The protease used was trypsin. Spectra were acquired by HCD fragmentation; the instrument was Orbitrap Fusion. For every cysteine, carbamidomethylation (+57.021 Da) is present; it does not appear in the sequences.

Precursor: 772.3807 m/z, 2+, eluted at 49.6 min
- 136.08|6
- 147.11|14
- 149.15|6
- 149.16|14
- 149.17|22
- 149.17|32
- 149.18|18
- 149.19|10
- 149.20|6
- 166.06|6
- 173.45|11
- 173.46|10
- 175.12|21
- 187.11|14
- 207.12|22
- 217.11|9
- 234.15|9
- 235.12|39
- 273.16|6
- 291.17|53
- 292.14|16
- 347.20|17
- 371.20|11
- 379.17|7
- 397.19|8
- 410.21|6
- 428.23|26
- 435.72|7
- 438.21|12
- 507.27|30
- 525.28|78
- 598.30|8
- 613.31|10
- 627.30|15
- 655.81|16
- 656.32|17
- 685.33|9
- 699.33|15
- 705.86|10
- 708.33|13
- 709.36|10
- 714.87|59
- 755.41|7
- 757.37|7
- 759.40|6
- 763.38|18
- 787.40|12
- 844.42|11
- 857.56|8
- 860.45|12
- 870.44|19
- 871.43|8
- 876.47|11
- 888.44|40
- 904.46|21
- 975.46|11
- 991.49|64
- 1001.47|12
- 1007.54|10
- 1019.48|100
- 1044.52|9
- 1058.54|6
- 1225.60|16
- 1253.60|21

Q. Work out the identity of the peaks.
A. y1 +K = 147.11; y2 +S = 234.15; y3 +G = 291.17; y4 +H = 428.23; y5 +P = 525.28; y6 +M = 656.32; y7 +T = 757.37; y10 +TSL = 1058.54; y13(2+) +VRD = 714.87; b3 +DVR = 371.20; b7 = 787.40; b8 +T = 888.44; b9 +M = 1019.48; b11 +PH = 1253.60; b11(2+) = 627.30; b12(2+) +G = 655.81; b13(2+) +S = 699.33; y3-H2O = 273.16; y4-H2O = 410.21; y5-H2O = 507.27; y13-H2O(2+) = 705.86; b8-H2O(2+) = 435.72; b9-H2O = 1001.47; a2 = 187.11; a7 = 759.40; a8 = 860.45; a9 = 991.49; a11 = 1225.60; prec-H2O(2+) = 763.38; int(PH-CO) = 207.12; int(PH) = 235.12; int(PHG) = 292.14; int(PHGS) = 379.17

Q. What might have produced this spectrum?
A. DVRDTSLTMPHGSK [firm]

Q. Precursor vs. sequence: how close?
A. The calculated m/z is 772.3803, so the error is +0.5 ppm.